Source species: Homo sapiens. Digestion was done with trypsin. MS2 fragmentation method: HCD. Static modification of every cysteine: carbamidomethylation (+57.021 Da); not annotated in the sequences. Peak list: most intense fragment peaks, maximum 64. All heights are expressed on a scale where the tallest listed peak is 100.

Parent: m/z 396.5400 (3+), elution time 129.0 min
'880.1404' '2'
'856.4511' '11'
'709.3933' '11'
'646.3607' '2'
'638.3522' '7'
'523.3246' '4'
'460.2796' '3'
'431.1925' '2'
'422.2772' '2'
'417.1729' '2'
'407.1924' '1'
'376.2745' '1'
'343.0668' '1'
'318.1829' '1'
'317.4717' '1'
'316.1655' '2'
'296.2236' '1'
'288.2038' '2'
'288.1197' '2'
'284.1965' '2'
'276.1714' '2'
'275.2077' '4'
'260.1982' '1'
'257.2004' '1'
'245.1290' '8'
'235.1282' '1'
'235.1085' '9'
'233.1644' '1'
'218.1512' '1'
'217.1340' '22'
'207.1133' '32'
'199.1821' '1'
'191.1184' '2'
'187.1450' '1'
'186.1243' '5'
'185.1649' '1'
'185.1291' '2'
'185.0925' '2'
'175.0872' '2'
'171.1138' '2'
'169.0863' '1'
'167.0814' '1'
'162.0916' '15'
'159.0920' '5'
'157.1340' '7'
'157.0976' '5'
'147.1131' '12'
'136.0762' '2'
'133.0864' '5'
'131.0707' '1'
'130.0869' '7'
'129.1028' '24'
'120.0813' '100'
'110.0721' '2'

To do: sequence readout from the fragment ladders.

The neutral mass of the precursor (m/z 396.5400, 3+) is 1186.598 Da.

y series, C-terminal end first, starting from the mass of water plus a proton (19.018):
y1 147.1131: +128.0953 = K
y2 275.2077: +128.0946 = K
y3 422.2772: +147.0695 = F
y4 523.3246: +101.0474 = T
y5 638.3522: +115.0276 = D
y6 709.3933: +71.0411 = A
y7 856.4511: +147.0578 = F
Intact peptide (MH+) less the final y ion: 331.15 = a gap that this step does not resolve

From these steps alone: {331.15}FADTFKK.

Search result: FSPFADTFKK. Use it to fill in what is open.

- FSP: calculated 331.153, observed 331.15
Its calculated mass is 1186.602 Da, and the precursor gives 1186.598.

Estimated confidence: 0.90
Labelled peaks: 120.0813: imm. F, 207.1133: a2, 129.1028: y1-H2O, 217.1340: PF-CO internal, 147.1131: y1, 709.3933: y6, 856.4511: y7, 235.1085: b2, 245.1290: PF internal, 130.0869: y1-NH3, 638.3522: y5, 157.0976: SP-CO internal, 523.3246: y4, 275.2077: y2, 431.1925: PFAD internal, 185.0925: SP internal, 316.1655: PFA internal, 276.1714: FK internal, 422.2772: y3, 288.1197: ADT internal, 167.0814: SP-H2O internal